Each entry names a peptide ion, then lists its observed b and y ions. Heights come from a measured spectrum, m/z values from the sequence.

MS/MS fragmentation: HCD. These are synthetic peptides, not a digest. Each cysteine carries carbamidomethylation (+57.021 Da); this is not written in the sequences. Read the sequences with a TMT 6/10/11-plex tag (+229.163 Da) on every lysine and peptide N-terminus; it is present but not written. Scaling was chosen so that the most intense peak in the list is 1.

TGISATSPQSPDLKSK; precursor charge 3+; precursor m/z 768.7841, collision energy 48
331.218 / 0.50 = b1, 376.276 / 0.33 = y1, 388.239 / 1.00 = b2, 410.786 / 0.03 = y3^2,
463.308 / 0.39 = y2, 467.328 / 0.15 = y4^2, 501.323 / 0.57 = b3, 524.842 / 0.01 = y5^2,
573.368 / 0.04 = y6^2, 588.355 / 0.68 = b4, 616.884 / 0.01 = y7^2, 659.393 / 0.35 = b5,
760.440 / 0.19 = b6, 820.566 / 0.03 = y3, 847.472 / 0.12 = b7, 933.650 / 0.06 = y4,
1048.677 / 0.01 = y5, 1072.584 / 0.01 = b9, 1145.729 / 0.04 = y6, 1232.761 / 0.01 = y7

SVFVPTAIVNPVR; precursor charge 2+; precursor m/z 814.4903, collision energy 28
175.119 / 0.15 = y1, 317.202 / 0.23 = b1, 371.240 / 0.08 = y3, 416.271 / 0.37 = b2,
485.283 / 0.04 = y4, 563.339 / 0.43 = b3, 584.352 / 0.03 = y5, 662.407 / 0.92 = b4,
697.436 / 0.03 = y6, 768.473 / 0.03 = y7, 860.508 / 0.03 = b6, 869.520 / 0.03 = y8,
931.545 / 0.07 = b7, 966.573 / 1.00 = y9, 1044.629 / 0.04 = b8, 1065.641 / 0.18 = y10,
1143.698 / 0.07 = b9, 1212.710 / 0.29 = y11, 1257.740 / 0.09 = b10, 1311.778 / 0.13 = y12,
1453.862 / 0.05 = b12

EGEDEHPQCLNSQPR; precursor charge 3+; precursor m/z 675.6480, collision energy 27
175.119 / 0.01 = y1, 272.172 / 0.05 = y2, 359.213 / 0.01 = b1, 400.230 / 0.01 = y3,
463.706 / 0.28 = b6^2, 487.262 / 0.02 = y4, 501.743 / 0.01 = y8^2, 512.233 / 0.03 = b7^2,
545.277 / 0.02 = b3, 550.269 / 1.00 = y9^2, 576.262 / 0.09 = b8^2, 601.305 / 0.05 = y5,
618.799 / 0.06 = y10^2, 656.277 / 0.04 = b9^2, 660.304 / 0.46 = b4, 683.320 / 0.50 = y11^2,
712.819 / 0.03 = b10^2, 714.389 / 0.03 = y6, 740.833 / 0.01 = y12^2, 769.841 / 0.02 = b11^2,
789.346 / 0.12 = b5, 874.420 / 0.08 = y7, 877.386 / 0.04 = b13^2, 926.405 / 0.24 = b6,
1002.479 / 0.02 = y8, 1099.531 / 0.13 = y9

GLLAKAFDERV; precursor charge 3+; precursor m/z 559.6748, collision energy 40
118.086 / 0.03 = y1, 274.187 / 0.12 = y2, 287.192 / 0.06 = b1, 400.276 / 0.12 = b2,
403.230 / 0.63 = y3, 471.331 / 0.16 = b5^2, 506.850 / 0.16 = b6^2, 513.360 / 0.12 = b3,
580.384 / 0.08 = b7^2, 584.397 / 0.06 = b4, 637.897 / 1.00 = b8^2, 639.374 / 0.05 = y9^2,
702.419 / 0.13 = b9^2

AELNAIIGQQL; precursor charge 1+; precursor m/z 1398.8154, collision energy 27
301.207 / 0.03 = b1, 388.219 / 0.01 = y3, 430.250 / 0.09 = b2, 445.241 / 0.01 = y4,
543.334 / 0.11 = b3, 558.325 / 0.05 = y5, 657.377 / 0.17 = b4, 671.409 / 0.02 = y6,
728.414 / 0.43 = b5, 841.498 / 0.99 = b6, 856.489 / 0.01 = y8, 954.582 / 1.00 = b7,
1011.604 / 0.24 = b8, 1098.615 / 0.01 = y10, 1139.662 / 0.36 = b9, 1267.721 / 0.30 = b10

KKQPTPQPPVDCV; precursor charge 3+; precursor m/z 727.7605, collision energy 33
118.086 / 0.01 = y1, 278.117 / 0.10 = y2, 393.144 / 0.03 = y3, 472.847 / 0.01 = b2^2,
536.876 / 0.08 = b3^2, 585.402 / 0.01 = b4^2, 587.428 / 0.01 = b1, 589.265 / 0.03 = y5,
635.926 / 0.21 = b5^2, 684.453 / 0.01 = b6^2, 686.318 / 0.29 = y6, 748.482 / 1.00 = b7^2,
797.008 / 0.02 = b8^2, 895.069 / 0.07 = b10^2, 952.582 / 0.10 = b11^2, 1072.745 / 0.02 = b3,
1270.845 / 0.01 = b5

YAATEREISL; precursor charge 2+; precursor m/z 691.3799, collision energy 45
132.102 / 0.20 = y1, 219.134 / 0.36 = y2, 393.234 / 0.93 = b1, 461.261 / 0.33 = y4,
464.271 / 0.93 = b2, 525.775 / 0.10 = b7^2, 535.308 / 1.00 = b3, 582.317 / 0.06 = b8^2,
617.362 / 0.28 = y5, 625.833 / 0.04 = b9^2, 636.355 / 0.59 = b4, 746.404 / 0.07 = y6,
765.398 / 0.46 = b5, 847.452 / 0.04 = y7, 918.489 / 0.07 = y8, 989.526 / 0.16 = y9

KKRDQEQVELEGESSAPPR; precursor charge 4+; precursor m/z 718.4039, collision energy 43
175.119 / 1.00 = y1, 272.172 / 0.13 = y2, 369.224 / 0.52 = y3, 405.943 / 0.08 = b4^3,
440.262 / 0.21 = y4, 491.643 / 0.20 = b6^3, 527.294 / 0.26 = y5, 534.329 / 0.34 = b7^3,
567.352 / 0.22 = b8^3, 608.411 / 0.23 = b4^2, 610.366 / 0.75 = b9^3, 614.326 / 0.57 = y6,
736.961 / 0.15 = b6^2, 800.390 / 0.50 = y8, 800.991 / 0.23 = b7^2, 850.525 / 0.10 = b8^2,
915.046 / 0.42 = b9^2, 929.432 / 0.37 = y9, 1042.516 / 0.14 = y10

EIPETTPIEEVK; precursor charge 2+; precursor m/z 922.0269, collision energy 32
359.213 / 0.80 = b1, 376.276 / 0.28 = y1, 472.297 / 1.00 = b2, 475.344 / 0.18 = y2,
569.350 / 0.03 = b3, 604.387 / 0.14 = y3, 686.382 / 0.06 = y10^2, 698.392 / 0.11 = b4,
733.429 / 0.10 = y4, 742.924 / 0.04 = y11^2, 799.440 / 0.09 = b5, 846.513 / 0.02 = y5,
900.488 / 0.20 = b6, 943.566 / 0.39 = y6, 1044.614 / 0.08 = y7, 1110.624 / 0.03 = b8,
1145.661 / 0.08 = y8, 1239.667 / 0.03 = b9, 1274.704 / 0.03 = y9, 1368.710 / 0.05 = b10,
1371.757 / 0.55 = y10, 1467.778 / 0.03 = b11, 1484.841 / 0.06 = y11

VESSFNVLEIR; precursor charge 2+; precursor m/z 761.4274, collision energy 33
175.119 / 0.41 = y1, 288.203 / 1.00 = y2, 329.239 / 0.35 = b1, 417.246 / 0.05 = y3,
458.281 / 0.33 = b2, 530.330 / 0.04 = y4, 545.313 / 0.11 = b3, 629.398 / 0.03 = y5,
632.345 / 0.16 = b4, 743.441 / 0.05 = y6, 779.414 / 0.15 = b5, 890.509 / 0.06 = y7,
893.457 / 0.35 = b6, 977.541 / 0.07 = y8, 992.525 / 0.32 = b7, 1064.573 / 0.23 = y9,
1105.609 / 0.17 = b8, 1193.616 / 0.35 = y10, 1234.652 / 0.43 = b9, 1347.736 / 0.10 = b10